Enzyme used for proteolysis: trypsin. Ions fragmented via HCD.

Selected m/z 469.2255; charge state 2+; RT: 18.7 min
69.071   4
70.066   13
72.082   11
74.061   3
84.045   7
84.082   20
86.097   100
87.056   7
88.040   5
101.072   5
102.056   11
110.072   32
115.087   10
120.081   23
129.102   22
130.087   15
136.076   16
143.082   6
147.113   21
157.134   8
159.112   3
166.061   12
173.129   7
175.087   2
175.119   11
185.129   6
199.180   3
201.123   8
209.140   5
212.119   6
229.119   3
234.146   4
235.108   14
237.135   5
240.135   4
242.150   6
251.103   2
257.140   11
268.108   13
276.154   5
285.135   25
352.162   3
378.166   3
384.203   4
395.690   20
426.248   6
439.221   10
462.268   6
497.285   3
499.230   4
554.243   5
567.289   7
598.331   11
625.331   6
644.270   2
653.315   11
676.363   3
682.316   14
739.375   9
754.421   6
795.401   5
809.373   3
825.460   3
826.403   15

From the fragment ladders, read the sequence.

The precursor sits at m/z 469.2255 with charge 2+, so the neutral mass is 936.436 Da.

y ions: C-terminus first, starting mass water plus a proton (19.018):
y1 147.113: +128.095 = K
y2 276.154: +129.041 = E
y3 439.221: +163.067 = Y
y4 554.243: +115.022 = D
y5 653.315: +99.072 = V
Beyond the last y ion, up to the whole peptide (MH+): 284.13 = a gap, perhaps F + H

The b series goes from the N-terminus, and its starting value is a proton (1.007):
b2 285.135: +284.128 = a gap, perhaps F + H
b3 384.203: +99.068 = V
b4 499.230: +115.027 = D
Taking water and the last b ion from MH+ leaves 420.20 = a gap of unknown composition

The steps fix <284.128>VDYEK, where a mass stands for residues that they leave open.

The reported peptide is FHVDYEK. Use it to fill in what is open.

The gap of 284.128 is FH, calculated 284.127.
Peptide mass: 936.434 Da (calculated).

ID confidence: confident
Identified fragments: Imm-V (72.082) | Imm-E-H2O (84.045) | Imm-K-NH3 (84.082) | Imm-D (88.040) | Imm-E (102.056) | Imm-H (110.072) | Imm-F (120.081) | y1-H2O (129.102) | y1-NH3 (130.087) | Imm-Y (136.076) | y1 (147.113) | a2 (257.140) | y2 (276.154) | b2 (285.135) | int. HVD (352.162) | int. VDY (378.166) | b3 (384.203) | y6++ (395.690) | y3 (439.221) | b4 (499.230) | y4 (554.243) | y5 (653.315)